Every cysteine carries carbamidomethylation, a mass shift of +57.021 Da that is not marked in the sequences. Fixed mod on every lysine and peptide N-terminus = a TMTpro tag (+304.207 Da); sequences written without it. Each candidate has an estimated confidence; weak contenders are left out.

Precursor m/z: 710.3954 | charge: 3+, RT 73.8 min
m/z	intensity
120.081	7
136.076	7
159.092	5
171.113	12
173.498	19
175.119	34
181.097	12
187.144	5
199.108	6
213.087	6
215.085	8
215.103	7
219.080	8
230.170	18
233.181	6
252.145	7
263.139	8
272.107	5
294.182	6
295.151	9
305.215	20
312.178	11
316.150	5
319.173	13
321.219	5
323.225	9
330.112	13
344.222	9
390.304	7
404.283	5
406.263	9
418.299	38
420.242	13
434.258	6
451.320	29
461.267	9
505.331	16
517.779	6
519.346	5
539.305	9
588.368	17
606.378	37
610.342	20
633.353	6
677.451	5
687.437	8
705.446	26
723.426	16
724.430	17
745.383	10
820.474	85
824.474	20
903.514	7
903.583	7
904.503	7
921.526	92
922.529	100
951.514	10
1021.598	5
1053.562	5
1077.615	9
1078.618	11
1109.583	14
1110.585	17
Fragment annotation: 922.529 is y8 iso1, 921.526 is y8, 820.474 is b5, 418.299 is b1, 606.378 is b3, 175.119 is y1, 705.446 is b4, 824.474 is y7, 305.215 is intact tag, 610.342 is y5, 588.368 is b3-H2O, 1110.585 is b8 iso1, 505.331 is b2, 723.426 is y6, 1109.583 is b8, 171.113 is internal-PT-CO, 181.097 is internal-PT-H2O, 312.178 is y2, 1078.618 is y10 iso1, 951.514 is b6, 539.305 is y4, 295.151 is y2-NH3, 1077.615 is y10, 461.267 is y8^2, 687.437 is b4-H2O, 390.304 is a1, 904.503 is y8-NH3, 903.514 is y8-H2O, 215.103 is internal-VD, 199.108 is internal-PT, 316.150 is internal-TVD, 677.451 is a4
Ranked matches:
- LSTVDMTGVPTLANLHR [near certain]
Modifications: only the fixed ones
Calculated mass: 2128.1635 Da
Precursor error: +0.4 ppm
Share of listed intensity explained: 71%
Cleavages seen: 15 of 16
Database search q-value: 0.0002
Species: Rattus norvegicus
Neutral mass: 2128.164 Da
Order not shown by the fragments: N14-L15

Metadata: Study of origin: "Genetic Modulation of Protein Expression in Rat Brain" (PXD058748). This sample is of Rattus norvegicus origin. Experimental condition: material: whole brain. Protease: trypsin. Which instrument and fragmentation? Orbitrap Fusion and HCD.